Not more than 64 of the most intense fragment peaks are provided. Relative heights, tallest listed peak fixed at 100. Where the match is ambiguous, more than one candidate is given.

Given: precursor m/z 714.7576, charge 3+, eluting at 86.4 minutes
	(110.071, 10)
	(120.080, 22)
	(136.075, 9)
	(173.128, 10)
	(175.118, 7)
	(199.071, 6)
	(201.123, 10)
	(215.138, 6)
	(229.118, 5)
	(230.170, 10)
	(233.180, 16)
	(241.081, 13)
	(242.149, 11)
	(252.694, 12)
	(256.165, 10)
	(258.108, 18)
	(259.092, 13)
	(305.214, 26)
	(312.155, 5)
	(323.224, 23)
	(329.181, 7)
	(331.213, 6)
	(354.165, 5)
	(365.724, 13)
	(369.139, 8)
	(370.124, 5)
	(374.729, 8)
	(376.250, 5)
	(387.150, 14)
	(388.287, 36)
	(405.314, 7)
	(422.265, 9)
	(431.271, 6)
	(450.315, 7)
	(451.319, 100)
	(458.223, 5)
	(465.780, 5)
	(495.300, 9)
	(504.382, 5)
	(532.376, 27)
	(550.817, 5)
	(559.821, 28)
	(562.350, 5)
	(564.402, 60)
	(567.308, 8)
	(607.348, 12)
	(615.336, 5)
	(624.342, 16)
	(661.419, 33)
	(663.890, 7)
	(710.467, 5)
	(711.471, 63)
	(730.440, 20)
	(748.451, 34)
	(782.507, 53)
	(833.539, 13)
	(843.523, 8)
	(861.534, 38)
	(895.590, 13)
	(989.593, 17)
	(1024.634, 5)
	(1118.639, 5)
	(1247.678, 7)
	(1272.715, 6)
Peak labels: 451.319 -> y1, 564.402 -> y2, 711.471 -> y3, 782.507 -> y4, 895.590 -> y5, 1024.634 -> y6, 532.376 -> b2, 661.419 -> b3, 331.213 -> b3(2+), 748.451 -> b4, 374.729 -> b4(2+), 861.534 -> b5, 431.271 -> b5(2+), 989.593 -> b6, 495.300 -> b6(2+), 1118.639 -> b7, 559.821 -> b7(2+), 1247.678 -> b8, 624.342 -> b8(2+), 730.440 -> b4-18, 365.724 -> b4-18(2+), 843.523 -> b5-18, 422.265 -> b5-18(2+), 550.817 -> b7-18(2+), 615.336 -> b8-18(2+), 405.314 -> a1, 504.382 -> a2, 833.539 -> a5, 173.128 -> internal-SL-28, 201.123 -> internal-SL, 229.118 -> internal-VE, 241.081 -> internal-EE-18, 242.149 -> internal-LQ, 258.108 -> internal-QE, 259.092 -> internal-EE, 329.181 -> internal-SLQ, 369.139 -> internal-QEE-18, 387.150 -> internal-QEE, 458.223 -> internal-ESLQ, 120.080 -> imm F, 305.214 -> whole tag
Call: K(tmtpro)VESLQEEIAFLK(tmtpro)
ID confidence: 0.90
Other candidates: (tmtpro)-KVESLQEEIAFLK(tmtpro) [0.10]
Positional isomers that this scan does not fully resolve.
Modifications: a TMTpro tag on K1 and a TMTpro tag on K13
Chemical formula: C86[13C]14H166N18[15N]4O28
Theoretical neutral mass: 2141.2593 Da
Precursor error: -3.9 ppm
Intensity explained: 78%
Protein match: Vimentin (VIM, P08670)
Taxon: Homo sapiens
Measured neutral mass: 2141.251 Da
Order not shown by the fragments: K1-V2

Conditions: organism=Homo sapiens. The peptides come from proteins digested with trypsin. Fragmentation was carried out by HCD, with Orbitrap Exploris 480 as the instrument.